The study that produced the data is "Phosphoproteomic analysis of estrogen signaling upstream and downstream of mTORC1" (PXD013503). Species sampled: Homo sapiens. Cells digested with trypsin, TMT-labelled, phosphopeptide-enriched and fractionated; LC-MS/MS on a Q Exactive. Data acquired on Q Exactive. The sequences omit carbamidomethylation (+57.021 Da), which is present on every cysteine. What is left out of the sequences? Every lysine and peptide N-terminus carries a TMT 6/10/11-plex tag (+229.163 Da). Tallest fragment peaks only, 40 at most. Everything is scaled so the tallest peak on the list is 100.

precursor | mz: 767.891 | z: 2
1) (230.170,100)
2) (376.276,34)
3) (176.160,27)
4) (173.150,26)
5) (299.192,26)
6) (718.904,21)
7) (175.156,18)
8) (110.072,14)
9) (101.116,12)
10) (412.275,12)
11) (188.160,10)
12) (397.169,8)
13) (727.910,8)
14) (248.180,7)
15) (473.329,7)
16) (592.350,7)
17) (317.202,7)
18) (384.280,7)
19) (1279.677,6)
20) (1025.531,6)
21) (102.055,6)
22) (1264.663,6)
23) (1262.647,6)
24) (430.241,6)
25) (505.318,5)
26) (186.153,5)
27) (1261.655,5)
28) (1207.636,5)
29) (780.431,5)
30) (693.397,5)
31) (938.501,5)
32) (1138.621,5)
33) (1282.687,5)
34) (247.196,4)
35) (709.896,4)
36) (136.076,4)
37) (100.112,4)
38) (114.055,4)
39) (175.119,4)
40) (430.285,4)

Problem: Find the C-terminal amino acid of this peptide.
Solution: K (lysine).

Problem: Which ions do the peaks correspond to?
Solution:
m/z 376.276: y1
m/z 505.318: y2
m/z 592.350: y3
m/z 693.397: y4
m/z 780.431: y5
m/z 938.501: y7
m/z 1025.531: y8
m/z 1138.621: y9
m/z 397.169: b1
m/z 412.275: b2-H3PO4
m/z 718.904: p-H3PO4++
m/z 102.055: imm(E)
m/z 230.170: whole tag

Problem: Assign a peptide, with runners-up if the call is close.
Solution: S[Phospho]ISGTSTSEK [confident, 98%]

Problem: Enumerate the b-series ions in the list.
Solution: b1.

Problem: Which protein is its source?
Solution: Ras GTPase-activating protein nGAP (RASAL2, Q9UJF2), residues 16 to 25.